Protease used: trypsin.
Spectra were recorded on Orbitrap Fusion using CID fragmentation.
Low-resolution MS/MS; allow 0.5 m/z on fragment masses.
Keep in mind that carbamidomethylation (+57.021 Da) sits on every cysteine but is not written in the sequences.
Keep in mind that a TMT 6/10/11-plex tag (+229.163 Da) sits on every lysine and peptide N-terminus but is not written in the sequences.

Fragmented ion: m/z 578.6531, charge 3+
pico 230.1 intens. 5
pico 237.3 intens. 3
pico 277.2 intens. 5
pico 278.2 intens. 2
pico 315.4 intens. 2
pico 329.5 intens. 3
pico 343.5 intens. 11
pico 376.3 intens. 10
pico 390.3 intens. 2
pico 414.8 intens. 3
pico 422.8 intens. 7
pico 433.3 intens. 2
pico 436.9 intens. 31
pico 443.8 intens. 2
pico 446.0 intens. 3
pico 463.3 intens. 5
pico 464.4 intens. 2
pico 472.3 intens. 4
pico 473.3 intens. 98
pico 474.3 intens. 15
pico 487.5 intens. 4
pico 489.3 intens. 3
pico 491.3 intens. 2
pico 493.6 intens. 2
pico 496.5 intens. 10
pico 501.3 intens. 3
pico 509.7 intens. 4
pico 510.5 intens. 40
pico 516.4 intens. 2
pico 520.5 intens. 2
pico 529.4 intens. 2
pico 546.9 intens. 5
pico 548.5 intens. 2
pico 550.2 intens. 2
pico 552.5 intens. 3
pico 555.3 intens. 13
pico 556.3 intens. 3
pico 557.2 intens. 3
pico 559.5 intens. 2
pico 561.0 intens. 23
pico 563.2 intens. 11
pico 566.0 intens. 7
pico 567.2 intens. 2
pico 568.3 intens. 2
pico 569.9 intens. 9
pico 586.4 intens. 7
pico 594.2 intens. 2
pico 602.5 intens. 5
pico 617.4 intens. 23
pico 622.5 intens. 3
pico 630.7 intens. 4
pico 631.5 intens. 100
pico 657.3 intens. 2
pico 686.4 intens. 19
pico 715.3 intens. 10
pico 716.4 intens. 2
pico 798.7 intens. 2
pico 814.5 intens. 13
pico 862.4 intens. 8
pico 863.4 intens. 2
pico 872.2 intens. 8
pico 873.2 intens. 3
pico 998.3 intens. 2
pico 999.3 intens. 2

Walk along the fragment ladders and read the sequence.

The 3+ precursor at m/z 578.6531 corresponds to a neutral mass of 1732.937 Da.

The y-ion series, read from the C-terminus, with a start of 19.018 (water plus a proton):
y1 376.3: +357.3 = K(+229.16)
y2 473.3: +97.0 = P
y3 586.4: +113.1 = L/I
y4 715.3: +128.9 = E
y5 862.4: +147.1 = F
Going from the last y ion to the whole peptide (MH+): 871.5 = an unread stretch

b ions read from the N-terminal end; the starting point is a proton (1.007):
b 555.3: +554.3 = an unread stretch
b 686.4: +131.1 = M

The complement of y 862.4 lies 186.2 from b 686.4: W

So far the sequence reads [gap 554.3]MWFELPK, with masses in place of the unread parts. L stands for leucine or isoleucine, which have the same mass.

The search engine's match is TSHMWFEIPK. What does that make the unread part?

554.3 = [+229.1629]-TSH (calculated 554.302)
The peptide's calculated mass is 1732.938 Da.

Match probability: 99%
Peak labels:
m/z 376.3: y1
m/z 473.3: y2
m/z 237.3: y2++
m/z 586.4: y3
m/z 715.3: y4
m/z 862.4: y5
m/z 555.3: b3
m/z 686.4: b4
m/z 343.5: b4++
m/z 436.9: b5++
m/z 510.5: b6++
m/z 631.5: b8++
m/z 474.3: y2 isotope
m/z 556.3: b3 isotope
m/z 716.4: y4 isotope
m/z 863.4: y5 isotope